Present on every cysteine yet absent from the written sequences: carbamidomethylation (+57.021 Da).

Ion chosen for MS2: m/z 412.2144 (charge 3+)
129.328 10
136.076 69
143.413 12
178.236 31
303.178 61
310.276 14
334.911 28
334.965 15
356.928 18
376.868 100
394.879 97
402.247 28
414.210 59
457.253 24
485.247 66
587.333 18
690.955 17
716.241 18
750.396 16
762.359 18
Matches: {"RQEAYNAVQR": "99%"}
Precursor mass error: -0.0 ppm
Matched intensity: 50%
Bond coverage: 6 of 9
Residues the ladder does not order: R1-E3, Q9-R10
Labelled peaks:
136.076,Imm-Y
303.178,y2
402.247,y3
414.210,b3
457.253,a4
485.247,b4
587.333,y5
750.396,y6
762.359,b6

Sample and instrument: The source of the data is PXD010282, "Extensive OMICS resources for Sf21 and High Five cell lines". The study covers Spodoptera frugiperda and Trichoplusia ni. Experimental condition: strain: High Five; material: cells; extract: tryptic peptides, high pH reversed-phase prefractionated; method: MaxQuant Andromeda peak list, HCD FTMS. Peptides were produced with trypsin as the protease. Peaks come from MaxQuant's processed lists, in which most multiply charged fragments are given as 1+.